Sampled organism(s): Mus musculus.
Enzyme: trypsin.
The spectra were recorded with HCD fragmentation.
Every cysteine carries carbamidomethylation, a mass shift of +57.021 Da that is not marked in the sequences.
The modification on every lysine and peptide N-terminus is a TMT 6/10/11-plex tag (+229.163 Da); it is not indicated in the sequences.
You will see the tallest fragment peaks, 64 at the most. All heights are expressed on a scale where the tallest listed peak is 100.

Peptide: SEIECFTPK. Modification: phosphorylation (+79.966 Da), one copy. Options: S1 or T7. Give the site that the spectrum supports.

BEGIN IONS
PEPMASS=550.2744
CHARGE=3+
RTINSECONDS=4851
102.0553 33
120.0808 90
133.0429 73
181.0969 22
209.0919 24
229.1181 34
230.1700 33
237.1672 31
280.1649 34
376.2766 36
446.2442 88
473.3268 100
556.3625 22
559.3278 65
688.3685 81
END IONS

The modification is on T7: SEIECFT(ph)PK. The evidence from b2+ at 446.2442, b3+ at 559.3278 and b4+ at 688.3685 fits T7 and not S1.

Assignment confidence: high
Annotation:
102.0553	immonium E
120.0808	immonium F
133.0429	immonium C(cam)
230.1700	tag ion
237.1672	y2++
376.2766	y1+
446.2442	b2+
473.3268	y2+
556.3625	y3-H3PO4+
559.3278	b3+
688.3685	b4+